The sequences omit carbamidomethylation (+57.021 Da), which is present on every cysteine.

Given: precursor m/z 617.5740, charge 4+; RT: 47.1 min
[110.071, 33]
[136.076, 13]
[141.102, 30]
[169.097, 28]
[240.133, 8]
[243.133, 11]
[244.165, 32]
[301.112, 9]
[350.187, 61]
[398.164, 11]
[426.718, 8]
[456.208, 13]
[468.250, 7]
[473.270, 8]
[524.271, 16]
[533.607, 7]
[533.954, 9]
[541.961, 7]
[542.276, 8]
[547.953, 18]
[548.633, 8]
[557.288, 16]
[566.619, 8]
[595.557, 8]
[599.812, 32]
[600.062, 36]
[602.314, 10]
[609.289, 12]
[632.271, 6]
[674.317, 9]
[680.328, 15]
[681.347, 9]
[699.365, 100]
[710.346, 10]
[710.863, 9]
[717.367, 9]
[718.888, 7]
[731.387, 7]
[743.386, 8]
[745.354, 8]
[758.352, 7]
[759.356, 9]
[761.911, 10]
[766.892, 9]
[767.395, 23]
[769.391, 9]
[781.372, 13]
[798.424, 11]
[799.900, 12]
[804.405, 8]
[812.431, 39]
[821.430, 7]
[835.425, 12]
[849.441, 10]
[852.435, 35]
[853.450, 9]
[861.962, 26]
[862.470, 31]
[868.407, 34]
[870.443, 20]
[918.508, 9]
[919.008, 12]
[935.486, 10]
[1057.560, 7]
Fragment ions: 699.365 is y7+ | 350.187 is y7++ | 812.431 is y15++ | 600.062 is y22++++ M+1 | 110.071 is imm H | 244.165 is y2+ | 599.812 is y22++++ | 862.470 is y16++ M+1 | 141.102 is a2+ | 169.097 is b2+ | 861.962 is y16++ | 557.288 is b15+++ | 136.076 is imm Y | 456.208 is internal PEGAT | 919.008 is y17++ M+1 | 835.425 is b15++ | 798.424 is y8+ | 398.164 is internal PAND | 935.486 is y9+ | 761.911 is y14++ | 602.314 is y6+ | 710.346 is b13++ | 301.112 is internal AND | 853.450 is y16-NH3++ | 681.347 is y7-H2O+ | 766.892 is b14++ | 674.317 is internal PANDYL | 918.508 is y17++ | 473.270 is y5+ | 745.354 is b7+ | 240.133 is b3+ | 743.386 is y20+++ | 541.961 is y15+++ | 1057.560 is y19++ | 468.250 is y9++ | 632.271 is b6+
Possible peptides:
#1 APANDYLVTSHIHLHVPEGATPK [99%]
Chemical formula: C111H171N31O33; Monoisotopic mass: 2466.2656 Da; Share of listed intensity explained: 66%; Cleavages seen: 15 of 22; Protein: Lon protease homolog, mitochondrial (LONP1, P36776); Position in protein: 829-851; Measured neutral mass: 2466.267 Da

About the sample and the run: Organism: Homo sapiens. Method used for fragmentation: HCD.